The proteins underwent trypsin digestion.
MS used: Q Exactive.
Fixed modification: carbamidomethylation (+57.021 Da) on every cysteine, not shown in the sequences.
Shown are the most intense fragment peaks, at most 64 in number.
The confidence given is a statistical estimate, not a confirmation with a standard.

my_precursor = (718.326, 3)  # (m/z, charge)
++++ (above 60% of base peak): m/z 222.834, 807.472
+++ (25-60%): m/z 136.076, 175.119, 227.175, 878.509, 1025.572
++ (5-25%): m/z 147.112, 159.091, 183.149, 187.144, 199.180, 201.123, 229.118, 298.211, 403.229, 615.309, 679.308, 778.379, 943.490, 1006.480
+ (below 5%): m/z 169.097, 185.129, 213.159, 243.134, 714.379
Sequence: ADM(ox)VDDEELLDLVEM(ox)EVR, 90%
Modified residues: oxidation on M3 and oxidation on M15
Theoretical neutral mass: 2151.9552 Da
Matched intensity: 21%
Observed mass: 2151.956 Da
Fragment assignments:
175.119: y1
1006.480: y8
679.308: y5
615.309: y5-CH4SO
403.229: y3
778.379: y6
714.379: y6-CH4SO